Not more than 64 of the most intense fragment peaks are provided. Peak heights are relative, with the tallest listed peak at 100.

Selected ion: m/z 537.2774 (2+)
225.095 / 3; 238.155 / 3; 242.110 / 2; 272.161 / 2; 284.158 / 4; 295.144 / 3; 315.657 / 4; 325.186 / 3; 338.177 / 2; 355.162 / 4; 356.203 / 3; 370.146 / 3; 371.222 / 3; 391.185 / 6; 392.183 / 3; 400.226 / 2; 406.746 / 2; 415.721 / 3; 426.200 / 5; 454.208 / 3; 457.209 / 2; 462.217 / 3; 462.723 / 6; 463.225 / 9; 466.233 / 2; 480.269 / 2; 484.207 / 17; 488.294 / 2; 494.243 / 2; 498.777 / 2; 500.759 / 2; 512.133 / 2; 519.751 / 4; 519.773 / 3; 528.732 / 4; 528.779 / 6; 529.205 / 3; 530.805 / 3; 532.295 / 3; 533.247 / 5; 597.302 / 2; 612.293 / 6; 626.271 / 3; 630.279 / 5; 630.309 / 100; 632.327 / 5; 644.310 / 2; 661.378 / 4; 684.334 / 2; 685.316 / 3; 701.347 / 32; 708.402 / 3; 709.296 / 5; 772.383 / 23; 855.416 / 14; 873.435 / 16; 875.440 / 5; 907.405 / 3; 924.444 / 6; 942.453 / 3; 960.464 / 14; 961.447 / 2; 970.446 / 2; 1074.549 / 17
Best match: LSTAAPAADEK
ID confidence: confident
Elemental formula: C45H76N12O18
Calculated monoisotopic mass: 1072.5401 Da
Bond coverage: 8 of 10
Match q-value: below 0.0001
Protein match: Acyl esterase protein (CCNA_00989, A0A0H3C6W3)
Position in protein: 435-445
Observed mass: 1072.540 Da
Residues whose order the peaks leave open: D9-K11
Ions assigned:
| m/z | ion |
|---|---|
| 284.158 | b3-H2O |
| 315.657 | y6^2 |
| 355.162 | int. PAAD |
| 391.185 | y3 |
| 462.217 | y4 |
| 484.207 | int. PAADE |
| 533.247 | y5 |
| 612.293 | y6-H2O |
| 630.309 | y6 |
| 701.347 | y7 |
| 772.383 | y8 |
| 855.416 | y9-H2O |
| 873.435 | y9 |
| 942.453 | y10-H2O |
| 960.464 | y10 |

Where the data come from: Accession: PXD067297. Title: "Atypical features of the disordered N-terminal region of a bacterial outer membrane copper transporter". The sample originates from Caulobacter vibrioides NA1000. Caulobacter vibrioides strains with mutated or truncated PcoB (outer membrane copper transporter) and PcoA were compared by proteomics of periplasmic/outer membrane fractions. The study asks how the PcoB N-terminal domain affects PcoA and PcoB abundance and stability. Recorded for this sample: strain: NA1000; medium: PYE. The protease used was trypsin. Data were collected on timsTOF Pro.